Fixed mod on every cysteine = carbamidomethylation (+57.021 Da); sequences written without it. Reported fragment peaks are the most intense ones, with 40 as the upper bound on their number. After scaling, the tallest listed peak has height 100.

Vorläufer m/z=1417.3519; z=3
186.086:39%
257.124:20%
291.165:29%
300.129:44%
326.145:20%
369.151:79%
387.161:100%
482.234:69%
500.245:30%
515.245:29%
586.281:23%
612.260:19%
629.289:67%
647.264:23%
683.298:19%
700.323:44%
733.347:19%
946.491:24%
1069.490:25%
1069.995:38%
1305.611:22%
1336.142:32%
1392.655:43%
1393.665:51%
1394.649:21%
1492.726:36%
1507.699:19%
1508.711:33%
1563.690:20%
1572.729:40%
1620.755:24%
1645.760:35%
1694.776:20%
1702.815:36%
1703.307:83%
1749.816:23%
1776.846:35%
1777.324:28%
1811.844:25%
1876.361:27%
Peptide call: (carb)-AANSLEAFIFETQDKLYQPEYQEVSTEEQREEISGK
Estimated confidence: high
Other possibilities: none close
PTMs: carbamylation on the N-terminus; Molecular formula: C185H281N47O68; Theoretical neutral mass: 4248.9975 Da; Matched intensity: 61%; Cleavages seen: 14 of 35; Protein's organism: Homo sapiens; Neutral mass: 4249.034 Da
Identified fragments: 186.086 (b2) | 291.165 (y3) | 300.129 (b3) | 369.151 (b4-H2O) | 387.161 (b4) | 482.234 (b5-H2O) | 500.245 (b5) | 612.260 (b6-NH3) | 629.289 (b6) | 647.264 (internal PEYQE) | 683.298 (b7-NH3) | 700.323 (b7) | 946.491 (y8) | 1069.490 (y18++) | 1069.995 (y18++ 13C) | 1305.611 (y11) | 1392.655 (y12) | 1393.665 (y12 13C) | 1507.699 (y25++) | 1563.690 (b14-NH3) | 1620.755 (y14) | 1645.760 (y27++)

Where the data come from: Sample: Homo sapiens. Recorded for this sample: clinical group: histologically normal; time: fetal; material: testis; extract: basic reversed-phase peptide fractionation; method: basic reversed-phase fractionation, LTQ Orbitrap Elite; fraction: 08. Protease: trypsin. How were the ions fragmented? By HCD.